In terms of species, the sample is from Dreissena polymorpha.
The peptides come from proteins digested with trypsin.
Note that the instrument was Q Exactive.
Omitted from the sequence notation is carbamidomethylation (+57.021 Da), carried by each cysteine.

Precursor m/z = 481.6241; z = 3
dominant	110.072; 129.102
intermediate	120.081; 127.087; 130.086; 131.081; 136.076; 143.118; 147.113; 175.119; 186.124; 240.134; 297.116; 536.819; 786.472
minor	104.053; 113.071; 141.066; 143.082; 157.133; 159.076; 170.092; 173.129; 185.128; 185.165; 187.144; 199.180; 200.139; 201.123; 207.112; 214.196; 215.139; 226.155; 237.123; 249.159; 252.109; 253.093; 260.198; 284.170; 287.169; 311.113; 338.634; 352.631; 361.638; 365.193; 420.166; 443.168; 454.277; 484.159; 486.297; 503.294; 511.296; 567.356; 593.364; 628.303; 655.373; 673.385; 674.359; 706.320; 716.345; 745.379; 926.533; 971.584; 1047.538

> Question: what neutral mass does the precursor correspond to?
Neutral mass = 3 × (m/z − 1.00728) = 1441.850 Da.

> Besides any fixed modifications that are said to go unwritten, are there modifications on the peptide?
No, none to report.

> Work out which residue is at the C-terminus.
K (lysine).

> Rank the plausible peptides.
GTVLTGKLEQGVIK [99%]

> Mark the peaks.
y1-18 129.10, y1-17 130.09, a2 131.08, b2-18 141.07, y1 147.11, b2 159.08, b3-18 240.13, y2 260.20, TGK internal 287.17, y9^2+ 486.30, y10^2+ 536.82, y11^2+ 593.36, y6-18 655.37, y6 673.39, y7 786.47, y9 971.58